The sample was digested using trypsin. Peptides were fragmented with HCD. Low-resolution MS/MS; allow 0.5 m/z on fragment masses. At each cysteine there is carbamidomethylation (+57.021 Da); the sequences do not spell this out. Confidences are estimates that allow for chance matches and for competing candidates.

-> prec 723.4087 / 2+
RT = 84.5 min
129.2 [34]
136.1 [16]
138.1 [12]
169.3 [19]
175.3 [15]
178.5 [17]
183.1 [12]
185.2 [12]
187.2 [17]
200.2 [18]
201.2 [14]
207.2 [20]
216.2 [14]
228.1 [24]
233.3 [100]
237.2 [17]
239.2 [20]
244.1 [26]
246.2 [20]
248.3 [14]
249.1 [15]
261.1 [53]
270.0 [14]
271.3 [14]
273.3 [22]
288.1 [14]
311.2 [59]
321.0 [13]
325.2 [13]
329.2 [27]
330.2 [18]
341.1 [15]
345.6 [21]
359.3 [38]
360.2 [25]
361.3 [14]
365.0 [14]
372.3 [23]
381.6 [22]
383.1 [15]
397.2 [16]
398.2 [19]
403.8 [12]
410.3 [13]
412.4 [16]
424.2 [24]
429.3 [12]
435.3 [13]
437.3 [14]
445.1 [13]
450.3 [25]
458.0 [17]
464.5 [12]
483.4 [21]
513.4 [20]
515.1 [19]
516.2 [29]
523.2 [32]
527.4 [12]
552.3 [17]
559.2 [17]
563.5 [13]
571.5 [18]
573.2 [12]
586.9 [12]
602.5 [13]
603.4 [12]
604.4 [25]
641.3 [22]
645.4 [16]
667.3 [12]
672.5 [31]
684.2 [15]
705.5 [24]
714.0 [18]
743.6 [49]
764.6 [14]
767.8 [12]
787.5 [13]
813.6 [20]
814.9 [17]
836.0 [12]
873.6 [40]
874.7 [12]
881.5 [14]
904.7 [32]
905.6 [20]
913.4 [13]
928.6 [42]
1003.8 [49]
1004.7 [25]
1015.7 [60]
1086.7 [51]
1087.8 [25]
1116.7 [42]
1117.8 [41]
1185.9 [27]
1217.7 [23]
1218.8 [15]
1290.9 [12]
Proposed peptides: {"FIVASNAALAEIAR": 0.99}
Chemical formula: C65H108N18O19; Theoretical neutral mass: 1444.8038 Da; Share of listed intensity explained: 24%; Bond coverage: 10 of 13; Residues the ladder does not order: F1-I2, N6-A7, A10-E11
Fragment matches: 175.3: y1 | 233.3: a2 | 246.2: y2 | 261.1: b2 | 359.3: y3 | 559.2: y5 | 604.4: a6 | 672.5: y6 | 743.6: y7 | 928.6: y9 | 1015.7: y10 | 1086.7: y11 | 1185.9: y12